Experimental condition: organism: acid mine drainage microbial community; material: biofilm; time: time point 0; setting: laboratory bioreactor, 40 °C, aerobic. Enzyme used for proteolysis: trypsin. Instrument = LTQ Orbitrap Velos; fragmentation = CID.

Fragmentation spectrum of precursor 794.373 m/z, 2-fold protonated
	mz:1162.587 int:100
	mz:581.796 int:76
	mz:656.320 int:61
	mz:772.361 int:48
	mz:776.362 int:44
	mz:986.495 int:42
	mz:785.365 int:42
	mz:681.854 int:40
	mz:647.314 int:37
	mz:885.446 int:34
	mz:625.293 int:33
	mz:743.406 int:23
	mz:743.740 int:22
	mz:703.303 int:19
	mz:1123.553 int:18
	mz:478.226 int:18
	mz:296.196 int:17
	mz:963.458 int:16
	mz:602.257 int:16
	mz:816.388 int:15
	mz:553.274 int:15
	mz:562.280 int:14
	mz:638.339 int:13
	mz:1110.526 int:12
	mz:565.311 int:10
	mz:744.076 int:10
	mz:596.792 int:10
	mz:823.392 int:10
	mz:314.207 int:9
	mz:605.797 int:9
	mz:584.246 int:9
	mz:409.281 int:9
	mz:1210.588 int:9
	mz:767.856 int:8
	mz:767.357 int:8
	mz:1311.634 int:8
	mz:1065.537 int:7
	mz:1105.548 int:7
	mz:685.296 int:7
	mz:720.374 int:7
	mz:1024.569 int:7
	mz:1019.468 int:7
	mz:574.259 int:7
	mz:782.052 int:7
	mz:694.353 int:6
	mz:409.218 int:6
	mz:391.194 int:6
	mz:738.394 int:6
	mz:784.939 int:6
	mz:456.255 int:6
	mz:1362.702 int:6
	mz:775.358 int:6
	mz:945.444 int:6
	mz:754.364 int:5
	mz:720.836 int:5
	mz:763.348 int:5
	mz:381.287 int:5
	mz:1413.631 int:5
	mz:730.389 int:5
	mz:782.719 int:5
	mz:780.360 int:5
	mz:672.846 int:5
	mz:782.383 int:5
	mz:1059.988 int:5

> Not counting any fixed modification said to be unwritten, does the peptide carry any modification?
No modification to report.

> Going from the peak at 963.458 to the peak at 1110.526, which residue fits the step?
Delta = 147.068; match: phenylalanine (F) (residue mass 147.068).

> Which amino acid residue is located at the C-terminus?
R, arginine.

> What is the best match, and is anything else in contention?
FETSHTLFFSSER (99%)

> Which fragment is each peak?
ion	m/z
y3 +SER	391.194
y4 +S	478.226
y5 +F	625.293
y6 +F	772.361
y7 +L	885.446
y8 +T	986.495
y9 +H	1123.553
y9 2+	562.280
y10 +S	1210.588
y10 2+	605.797
y11 +T	1311.634
y11 2+	656.320
y12 2+ +E	720.836
b5	602.257
b6 +T	703.303
b7 +L	816.388
b8 +F	963.458
b9 +F	1110.526
b12 +SSE	1413.631
y9-H2O	1105.548
y9-H2O 2+	553.274
y10-H2O 2+	596.792
y11-H2O 2+	647.314
b5-H2O	584.246
b6-H2O	685.296
b8-H2O	945.444
a5	574.259
prec-H2O 2+	785.365